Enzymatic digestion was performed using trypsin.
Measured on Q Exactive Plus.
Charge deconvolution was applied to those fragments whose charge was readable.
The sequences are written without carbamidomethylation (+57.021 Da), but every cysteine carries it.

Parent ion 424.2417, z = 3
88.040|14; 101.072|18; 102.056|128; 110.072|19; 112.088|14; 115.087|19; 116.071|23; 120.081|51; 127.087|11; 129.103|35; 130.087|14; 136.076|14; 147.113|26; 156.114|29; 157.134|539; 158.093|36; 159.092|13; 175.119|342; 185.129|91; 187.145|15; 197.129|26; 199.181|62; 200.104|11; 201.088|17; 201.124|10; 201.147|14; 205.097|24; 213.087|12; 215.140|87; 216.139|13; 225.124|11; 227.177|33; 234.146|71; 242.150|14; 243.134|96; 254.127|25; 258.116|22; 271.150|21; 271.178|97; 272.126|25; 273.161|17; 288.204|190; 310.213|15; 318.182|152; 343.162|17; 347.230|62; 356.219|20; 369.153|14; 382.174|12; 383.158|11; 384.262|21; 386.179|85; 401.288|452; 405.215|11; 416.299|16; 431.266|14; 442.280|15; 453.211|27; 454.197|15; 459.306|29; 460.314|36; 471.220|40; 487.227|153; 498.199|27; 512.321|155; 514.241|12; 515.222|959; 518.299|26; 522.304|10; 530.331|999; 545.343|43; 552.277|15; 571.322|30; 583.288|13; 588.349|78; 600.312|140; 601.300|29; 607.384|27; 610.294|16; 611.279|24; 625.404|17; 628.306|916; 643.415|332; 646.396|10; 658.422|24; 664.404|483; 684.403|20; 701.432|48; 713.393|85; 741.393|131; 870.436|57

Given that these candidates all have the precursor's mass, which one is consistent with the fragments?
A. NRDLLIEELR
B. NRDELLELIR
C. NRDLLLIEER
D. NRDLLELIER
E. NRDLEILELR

Pick B, NRDELLELIR. The b and y ion matches total 4 for A, 13 for B, 3 for C, 5 for D and 8 for E.

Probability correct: 99%
Peak annotations:
88.040	D immonium
102.056	E immonium
112.088	R-NH3 immonium
158.093	y1-NH3
175.119	y1
199.181	internal-LL-CO
201.147	y3(2+)
215.140	internal-EL-CO
225.124	internal-EL-H2O
227.177	internal-LL
243.134	internal-EL
254.127	b2-NH3
258.116	b4(2+)
271.150	b2
271.178	y2-NH3
288.204	y2
356.219	internal-ELL
369.153	b3-NH3
384.262	y3-NH3
386.179	b3
401.288	y3
487.227	a4
498.199	b4-NH3
512.321	y4-H2O
515.222	b4
530.331	y4
600.312	a5
610.294	b5-H2O
611.279	b5-NH3
625.404	y5-H2O
628.306	b5
643.415	y5
713.393	a6
741.393	b6
870.436	b7